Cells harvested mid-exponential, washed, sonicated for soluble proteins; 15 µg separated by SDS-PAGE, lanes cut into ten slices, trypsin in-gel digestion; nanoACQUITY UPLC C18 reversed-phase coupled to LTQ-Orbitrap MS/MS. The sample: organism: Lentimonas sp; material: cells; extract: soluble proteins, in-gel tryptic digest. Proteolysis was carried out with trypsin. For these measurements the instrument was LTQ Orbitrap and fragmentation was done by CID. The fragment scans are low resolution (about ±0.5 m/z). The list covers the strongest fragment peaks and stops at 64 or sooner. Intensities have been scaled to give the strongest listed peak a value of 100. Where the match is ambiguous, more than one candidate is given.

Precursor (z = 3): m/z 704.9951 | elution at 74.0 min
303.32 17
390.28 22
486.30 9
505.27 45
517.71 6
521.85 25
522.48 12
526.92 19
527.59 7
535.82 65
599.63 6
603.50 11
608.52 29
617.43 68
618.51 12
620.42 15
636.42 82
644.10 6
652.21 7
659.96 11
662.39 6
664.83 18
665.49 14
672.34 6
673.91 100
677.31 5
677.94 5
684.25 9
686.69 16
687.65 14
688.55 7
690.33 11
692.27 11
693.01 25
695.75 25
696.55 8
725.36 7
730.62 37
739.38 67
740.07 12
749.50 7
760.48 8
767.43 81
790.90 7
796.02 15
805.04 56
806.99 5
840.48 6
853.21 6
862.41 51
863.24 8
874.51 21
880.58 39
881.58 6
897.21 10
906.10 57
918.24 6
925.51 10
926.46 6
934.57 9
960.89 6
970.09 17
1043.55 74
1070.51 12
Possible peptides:
- SN[Deamidated]GGKESVNPVYLMMDSGAR (probable, 85%)
Monoisotopic mass: 2111.9616 Da | Error: +0.9 ppm | Explained intensity: 76% | Bonds covered: 12 of 19 | Precursor neutral mass: 2111.963 Da | Residues the ladder does not order: S1-V8
Fragment annotation: 303.32 y3; 390.28 y4; 486.30 b10++; 505.27 y5; 522.48 y9++; 526.92 b11-H2O++; 535.82 b11++; 608.52 b12-H2O++; 617.43 b12++; 620.42 y11++; 636.42 y6; 673.91 b13++; 730.62 b14-H2O++; 739.38 b14++; 749.50 y7-H2O; 760.48 b8; 767.43 y7; 796.02 b15-H2O++; 805.04 b15++; 862.41 b16++; 874.51 b9; 880.58 y8; 881.58 y8 isotope; 897.21 b17-H2O++; 906.10 b17++; 925.51 b18-H2O++; 934.57 b18++; 970.09 b19++; 1043.55 y9; 1070.51 b11